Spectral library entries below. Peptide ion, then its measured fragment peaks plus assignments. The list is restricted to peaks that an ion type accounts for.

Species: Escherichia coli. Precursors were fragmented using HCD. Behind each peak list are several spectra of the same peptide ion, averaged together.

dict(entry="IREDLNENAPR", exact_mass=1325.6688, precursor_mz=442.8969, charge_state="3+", data=[(102.055, 41, "immonium E"), (112.087, 4, "immonium R-NH3"), (127.087, 3, "b2-NH3++"), (158.092, 8, "y1-NH3"), (175.119, 51, "y1"), (253.166, 17, "b2-NH3"), (255.145, 23, "y2-NH3"), (270.192, 7, "b2"), (272.172, 59, "y2"), (343.161, 3, "internal DLN"), (343.209, 48, "y3"), (371.239, 3, "a3"), (399.236, 5, "b3"), (440.226, 11, "y4-NH3"), (457.251, 54, "y4"), (496.253, 3, "b4-H2O"), (514.262, 100, "b4"), (568.284, 6, "y5-H2O"), (569.269, 6, "y5-NH3"), (586.297, 24, "y5"), (627.346, 28, "b5"), (700.338, 5, "y6"), (741.389, 25, "b6"), (870.428, 7, "b7")])
ID confidence: very high

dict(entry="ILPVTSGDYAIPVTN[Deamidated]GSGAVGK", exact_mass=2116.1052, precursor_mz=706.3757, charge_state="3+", data=[(147.113, 18, "y1"), (186.123, 6, "y2-H2O"), (187.108, 6, "y2-NH3"), (199.181, 37, "a2"), (204.135, 14, "y2"), (227.175, 24, "b2"), (280.165, 8, "internal PVT-H2O"), (285.156, 7, "internal GAVG"), (298.176, 25, "internal PVT"), (299.176, 6, "internal PVT M+1"), (303.203, 7, "y3"), (413.201, 7, "internal PVTN[Deamidated]"), (485.255, 11, "y11-H2O++"), (494.258, 46, "y11++"), (575.315, 37, "y7"), (690.342, 34, "y8"), (783.432, 8, "b8"), (890.459, 14, "y10"), (937.464, 13, "y20-NH3++"), (946.493, 8, "b9"), (969.502, 10, "y11-H2O"), (987.511, 100, "y11"), (1017.527, 23, "b10")])
ID confidence: very high